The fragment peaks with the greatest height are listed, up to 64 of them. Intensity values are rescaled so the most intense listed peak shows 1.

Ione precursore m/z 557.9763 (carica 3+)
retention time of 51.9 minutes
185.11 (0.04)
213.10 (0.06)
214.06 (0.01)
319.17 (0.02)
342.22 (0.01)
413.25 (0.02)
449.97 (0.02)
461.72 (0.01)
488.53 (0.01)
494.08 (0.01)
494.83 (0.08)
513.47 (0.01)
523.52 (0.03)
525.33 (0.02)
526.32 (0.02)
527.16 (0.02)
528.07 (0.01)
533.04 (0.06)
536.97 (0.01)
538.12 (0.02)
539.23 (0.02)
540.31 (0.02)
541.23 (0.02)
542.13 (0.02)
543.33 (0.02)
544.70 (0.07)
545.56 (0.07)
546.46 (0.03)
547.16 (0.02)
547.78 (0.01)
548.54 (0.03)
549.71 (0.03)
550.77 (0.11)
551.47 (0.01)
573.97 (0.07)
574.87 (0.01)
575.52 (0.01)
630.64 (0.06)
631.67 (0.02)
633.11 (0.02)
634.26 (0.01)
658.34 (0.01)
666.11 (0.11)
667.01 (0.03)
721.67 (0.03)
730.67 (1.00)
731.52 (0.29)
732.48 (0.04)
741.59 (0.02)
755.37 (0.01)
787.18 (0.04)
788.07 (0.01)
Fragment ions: 523.52 is y_9(2+), 573.97 is y_10(2+) +T, 630.64 is y_11(2+) +I, 666.11 is y_12(2+) +A, 730.67 is y_13(2+) +E, 787.18 is y_14(2+) +I, 213.10 is b_2 +VI, 185.11 is a_2
Leading candidate: VIEAITFSTQHLANK
ID confidence: almost certain
Mods: none
Formula: C75H122N20O23
Theoretical neutral mass: 1670.8992 Da
Mass error: +4.7 ppm
Backbone bonds with an ion: 6 of 14
Precursor neutral mass: 1670.907 Da
Specificity: one end was not made by the enzyme

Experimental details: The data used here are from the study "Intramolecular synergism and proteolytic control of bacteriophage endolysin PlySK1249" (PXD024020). Species in the dataset: Streptococcus agalactiae FSL S3-026 and Streptococcus dysgalactiae subsp. equisimilis SK1249. The proteins were cleaved with trypsin. Fragment m/z values are accurate only to about 0.5.